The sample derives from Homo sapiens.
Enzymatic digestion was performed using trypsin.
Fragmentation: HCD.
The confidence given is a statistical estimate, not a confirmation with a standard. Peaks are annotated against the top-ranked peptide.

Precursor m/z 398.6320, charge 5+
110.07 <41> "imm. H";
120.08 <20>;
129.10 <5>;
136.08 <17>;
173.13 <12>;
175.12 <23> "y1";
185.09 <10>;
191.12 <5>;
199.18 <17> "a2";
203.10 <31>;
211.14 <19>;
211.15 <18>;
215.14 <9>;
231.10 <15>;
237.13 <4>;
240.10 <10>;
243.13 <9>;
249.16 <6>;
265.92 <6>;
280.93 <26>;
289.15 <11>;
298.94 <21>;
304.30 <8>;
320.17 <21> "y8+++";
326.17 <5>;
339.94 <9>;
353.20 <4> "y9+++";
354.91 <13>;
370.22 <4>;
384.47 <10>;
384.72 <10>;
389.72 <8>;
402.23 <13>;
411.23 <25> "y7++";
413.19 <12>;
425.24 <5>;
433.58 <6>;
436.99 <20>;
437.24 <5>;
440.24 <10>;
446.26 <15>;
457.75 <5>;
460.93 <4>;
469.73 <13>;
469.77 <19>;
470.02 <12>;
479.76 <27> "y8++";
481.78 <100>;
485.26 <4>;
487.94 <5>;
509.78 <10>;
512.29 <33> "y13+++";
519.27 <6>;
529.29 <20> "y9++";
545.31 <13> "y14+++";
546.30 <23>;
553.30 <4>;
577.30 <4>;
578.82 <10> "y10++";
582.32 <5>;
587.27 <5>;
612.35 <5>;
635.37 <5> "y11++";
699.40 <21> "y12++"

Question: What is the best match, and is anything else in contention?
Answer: LLEVHQLVVHAGRQPHR (99%)

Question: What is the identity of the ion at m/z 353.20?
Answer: The signal at m/z 353.20 is annotated y9+++: the last 9 residues (VHAGRQPHR), charge 3+.

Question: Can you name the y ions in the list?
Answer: y1, y7, y8, y9, y10, y11, y12, y13 and y14.

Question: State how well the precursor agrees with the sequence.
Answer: Calculation gives m/z 398.6309, hence an error of +2.8 ppm.